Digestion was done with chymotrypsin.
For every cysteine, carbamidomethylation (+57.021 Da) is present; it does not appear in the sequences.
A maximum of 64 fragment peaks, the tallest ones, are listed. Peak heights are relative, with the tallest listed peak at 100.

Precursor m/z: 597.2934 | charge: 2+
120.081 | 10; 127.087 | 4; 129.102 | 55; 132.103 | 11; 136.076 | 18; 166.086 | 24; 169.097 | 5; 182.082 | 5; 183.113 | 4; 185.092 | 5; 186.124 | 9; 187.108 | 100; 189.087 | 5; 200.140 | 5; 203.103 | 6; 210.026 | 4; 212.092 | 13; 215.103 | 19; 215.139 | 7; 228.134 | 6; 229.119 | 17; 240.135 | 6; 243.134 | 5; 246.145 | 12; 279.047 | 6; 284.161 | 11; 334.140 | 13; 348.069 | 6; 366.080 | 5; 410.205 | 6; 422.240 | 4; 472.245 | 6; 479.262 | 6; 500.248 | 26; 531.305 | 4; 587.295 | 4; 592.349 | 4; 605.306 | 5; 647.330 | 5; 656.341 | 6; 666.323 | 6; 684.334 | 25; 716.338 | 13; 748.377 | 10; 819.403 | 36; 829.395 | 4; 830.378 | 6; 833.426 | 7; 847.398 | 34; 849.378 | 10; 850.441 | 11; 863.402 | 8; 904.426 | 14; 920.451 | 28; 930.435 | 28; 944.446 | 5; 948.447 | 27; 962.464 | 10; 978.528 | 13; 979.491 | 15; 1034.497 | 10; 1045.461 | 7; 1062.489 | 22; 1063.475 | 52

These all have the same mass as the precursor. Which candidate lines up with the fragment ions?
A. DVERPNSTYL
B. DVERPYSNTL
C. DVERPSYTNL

C, i.e. DVERPSYTNL.

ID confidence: 99%
Peak assignments: a2 (187.108), a7 (819.403), b7 (847.398), a8 (920.451), b8-H2O (930.435), b8 (948.447), b4 (500.248), b6 (684.334), b9 (1062.489), b2 (215.103), Imm-Y (136.076), y2-NH3 (229.119), y8 (979.491), y2 (246.145), y1 (132.103), y7 (850.441), y8-NH3 (962.464), a9 (1034.497), b9-NH3 (1045.461), y7-NH3 (833.426), b6-H2O (666.323), y2-H2O (228.134), a6 (656.341), b7-NH3 (830.378), int. PS (185.092), b7-H2O (829.395)